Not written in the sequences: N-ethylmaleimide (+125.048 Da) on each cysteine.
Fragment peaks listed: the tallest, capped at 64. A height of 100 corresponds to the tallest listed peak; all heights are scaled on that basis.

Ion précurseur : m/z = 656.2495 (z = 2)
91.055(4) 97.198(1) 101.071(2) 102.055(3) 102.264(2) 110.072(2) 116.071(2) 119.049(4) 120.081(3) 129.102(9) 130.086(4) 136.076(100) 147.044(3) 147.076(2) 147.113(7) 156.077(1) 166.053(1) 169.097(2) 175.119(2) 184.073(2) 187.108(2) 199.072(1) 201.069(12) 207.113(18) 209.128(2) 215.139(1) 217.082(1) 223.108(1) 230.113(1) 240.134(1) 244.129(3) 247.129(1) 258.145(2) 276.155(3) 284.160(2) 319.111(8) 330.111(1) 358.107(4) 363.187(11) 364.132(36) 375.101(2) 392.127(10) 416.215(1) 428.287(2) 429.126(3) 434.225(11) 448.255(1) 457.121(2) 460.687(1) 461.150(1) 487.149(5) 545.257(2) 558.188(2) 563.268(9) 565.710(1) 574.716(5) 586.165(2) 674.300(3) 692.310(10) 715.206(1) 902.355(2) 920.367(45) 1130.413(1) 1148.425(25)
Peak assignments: y1 +K (147.113) | y2 +E (276.155) | y3 +S (363.187) | y4 +A (434.225) | y5 +E (563.268) | y6 +E (692.310) | y7 +C (920.367) | y7(2+) (460.687) | y8 +C (1148.425) | y8(2+) (574.716) | b2 +YC (392.127) | y1-H2O (129.102) | y1-NH3 (130.086) | y2-H2O (258.145) | y4-H2O (416.215) | y5-H2O (545.257) | y6-H2O (674.300) | y7-H2O (902.355) | y8-H2O (1130.413) | y8-H2O(2+) (565.710) | a2 (364.132) | int SE-H2O (199.072) | int SE (217.082) | int CE-CO (330.111) | int CE (358.107) | int CC-CO (429.126) | int CC (457.121) | int CEE (487.149) | int CEEA (558.188) | int CCE (586.165) | int CCEE (715.206) | immonium E (102.055) | immonium Y (136.076)
Best hit: YCCEEASEK [99%]
PTMs: only the fixed ones; Chemical formula: C54H78N12O22S2; Calculated mass: 1310.4795 Da; Share of listed intensity explained: 78%; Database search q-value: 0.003; Protein's organism: Caenorhabditis elegans; Stretches of unproven order: none

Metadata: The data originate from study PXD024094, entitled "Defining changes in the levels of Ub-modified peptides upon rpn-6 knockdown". The sample was taken from Caenorhabditis elegans. Study of how proteasome loss changes ubiquitinated peptides in young adult Caenorhabditis elegans. Day-5 adult worms were fed control vector RNAi or rpn-6 RNAi, and diGly-modified peptides were enriched and quantified label-free. Sample conditions: material: whole worms; genotype: wild type; time: day 5 of adulthood; extract: diGly (K-ε-GG) peptide enrichment; treatment: vector RNAi (control). Enzymatic digestion was performed using trypsin. Which instrument and fragmentation? Q Exactive HF and HCD.